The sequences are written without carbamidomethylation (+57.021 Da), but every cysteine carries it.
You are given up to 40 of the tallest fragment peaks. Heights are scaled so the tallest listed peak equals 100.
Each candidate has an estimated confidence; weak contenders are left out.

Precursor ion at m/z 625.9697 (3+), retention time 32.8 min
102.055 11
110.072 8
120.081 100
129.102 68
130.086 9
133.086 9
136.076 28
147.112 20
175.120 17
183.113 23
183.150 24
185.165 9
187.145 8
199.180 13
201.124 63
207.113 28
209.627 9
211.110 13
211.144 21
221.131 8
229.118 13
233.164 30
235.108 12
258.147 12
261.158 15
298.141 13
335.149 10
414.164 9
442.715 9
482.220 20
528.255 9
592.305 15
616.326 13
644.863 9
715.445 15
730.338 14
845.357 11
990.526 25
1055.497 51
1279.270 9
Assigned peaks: 175.120 (y1), 335.149 (y2), 482.220 (y3), 730.338 (y5), 845.357 (y6), 1055.497 (y8), 528.255 (y8^2+), 592.305 (y9^2+), 229.118 (b2), 211.110 (b2-H2O), 298.141 (b3-H2O), 102.055 (a1), 201.124 (a2), 183.150 (internal-PI-CO), 207.113 (internal-SF-CO), 211.144 (internal-PI), 235.108 (internal-SF), 258.147 (internal-EK), 120.081 (imm F)
Putative peptide: EVSFTEKPIDFTFCR (confidence 0.99)
Mods: only the fixed ones; Calculated mass: 1874.8873 Da; Explained intensity: 57%; Cleavages seen: 8 of 14; Protein match: Coatomer WD associated region domain-containing protein (H312_03026, A0A059EY12); Organism: Anncaliia algerae; Residues the ladder does not order: E1-V2, S3-E6, P8-I9, F11-T12

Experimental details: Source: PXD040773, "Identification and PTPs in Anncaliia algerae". Organism: Anncaliia algerae. Spores germinated 2 h at 20 °C; polar tubes sonicated and purified by centrifugation; proteins extracted (total SDS/DTT, SDS, or sequential SDS then DTT), trypsin digested; nano-LC C18, Q Exactive HF-X, data-dependent acquisition, Mascot search. Recorded for this sample: material: purified polar tubes from germinated spores; extract: total extract: 2.5% SDS with 100 mM DTT. Digestion: trypsin. The method of fragmentation was HCD.